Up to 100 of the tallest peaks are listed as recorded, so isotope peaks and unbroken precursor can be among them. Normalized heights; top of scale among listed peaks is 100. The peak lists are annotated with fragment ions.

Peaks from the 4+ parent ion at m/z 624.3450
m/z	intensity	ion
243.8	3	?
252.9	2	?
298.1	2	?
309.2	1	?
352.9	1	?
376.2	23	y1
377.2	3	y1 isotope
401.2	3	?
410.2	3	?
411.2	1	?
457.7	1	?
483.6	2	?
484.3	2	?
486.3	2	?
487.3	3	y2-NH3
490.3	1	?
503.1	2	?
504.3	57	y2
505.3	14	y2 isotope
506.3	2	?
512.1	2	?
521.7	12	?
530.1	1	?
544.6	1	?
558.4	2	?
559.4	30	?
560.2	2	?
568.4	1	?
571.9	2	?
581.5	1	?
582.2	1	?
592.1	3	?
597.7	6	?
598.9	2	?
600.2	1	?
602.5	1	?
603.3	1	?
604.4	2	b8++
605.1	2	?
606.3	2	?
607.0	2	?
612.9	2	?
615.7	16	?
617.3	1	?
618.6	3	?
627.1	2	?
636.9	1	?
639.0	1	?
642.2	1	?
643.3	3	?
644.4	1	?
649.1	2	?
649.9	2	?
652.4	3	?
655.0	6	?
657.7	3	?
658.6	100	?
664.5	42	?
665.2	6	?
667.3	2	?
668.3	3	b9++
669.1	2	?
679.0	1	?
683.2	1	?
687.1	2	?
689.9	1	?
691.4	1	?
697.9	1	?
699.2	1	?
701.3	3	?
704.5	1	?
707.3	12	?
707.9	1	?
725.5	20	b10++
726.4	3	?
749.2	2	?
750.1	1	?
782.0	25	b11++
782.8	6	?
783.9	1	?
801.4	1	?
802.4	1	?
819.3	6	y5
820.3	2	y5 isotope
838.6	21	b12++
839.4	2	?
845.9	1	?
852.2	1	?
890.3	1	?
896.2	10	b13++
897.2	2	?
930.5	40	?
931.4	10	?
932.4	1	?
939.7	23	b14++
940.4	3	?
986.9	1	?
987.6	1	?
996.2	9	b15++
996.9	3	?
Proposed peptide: [+229.1629]-SYRDDIDLQNLIDSLQK[+229.1629] (99%)
Calculated monoisotopic mass: 2493.3481 Da
Share of listed intensity explained: 35%
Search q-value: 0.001
From protein: Tetraspanin-14 (TSPAN14, Q8NG11)
Protein positions: 133-149
Observed mass: 2493.351 Da

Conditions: Taxon: Homo sapiens. Enzyme used for proteolysis: trypsin. Instrument: Orbitrap Fusion, CID. The fragment scans are low resolution (about ±0.5 m/z).